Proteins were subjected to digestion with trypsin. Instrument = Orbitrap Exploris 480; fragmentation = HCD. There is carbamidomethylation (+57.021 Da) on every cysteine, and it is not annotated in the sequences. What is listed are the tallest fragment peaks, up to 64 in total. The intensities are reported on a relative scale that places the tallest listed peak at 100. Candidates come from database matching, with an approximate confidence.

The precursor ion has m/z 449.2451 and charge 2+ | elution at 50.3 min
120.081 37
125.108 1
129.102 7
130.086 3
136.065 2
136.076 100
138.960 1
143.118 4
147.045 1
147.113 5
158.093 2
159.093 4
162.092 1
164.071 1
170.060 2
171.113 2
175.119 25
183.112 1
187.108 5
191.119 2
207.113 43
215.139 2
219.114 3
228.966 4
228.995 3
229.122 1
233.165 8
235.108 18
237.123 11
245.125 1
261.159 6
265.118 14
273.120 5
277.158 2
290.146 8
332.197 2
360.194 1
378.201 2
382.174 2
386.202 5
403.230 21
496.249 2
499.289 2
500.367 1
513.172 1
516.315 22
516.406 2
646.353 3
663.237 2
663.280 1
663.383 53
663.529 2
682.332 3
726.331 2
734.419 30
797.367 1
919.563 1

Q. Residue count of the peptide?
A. 7 residues long.

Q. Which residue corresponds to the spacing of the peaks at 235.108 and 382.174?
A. The peaks are 147.066 apart, matching phenylalanine (F) with residue mass 147.068.

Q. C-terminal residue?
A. Arginine (R).

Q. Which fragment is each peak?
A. 120.08 is F immonium; 136.08 is Y immonium; 158.09 is y1-NH3; 175.12 is y1; 191.12 is internal AF-CO; 207.11 is a2; 219.11 is internal AF; 233.17 is internal FL-CO; 235.11 is b2; 261.16 is internal FL; 273.12 is y2-NH3; 290.15 is y2; 332.20 is y5++; 382.17 is b3; 386.20 is y3-NH3; 403.23 is y3; 499.29 is y4-NH3; 516.32 is y4; 646.35 is y5-NH3; 663.38 is y5; 734.42 is y6

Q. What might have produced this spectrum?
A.
1) YAFLLDR: 0.99

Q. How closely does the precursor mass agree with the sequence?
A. With a calculated m/z of 449.2451, the error comes to 0.0 ppm.

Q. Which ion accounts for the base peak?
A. It is Y immonium at m/z 136.076: the immonium ion of tyrosine.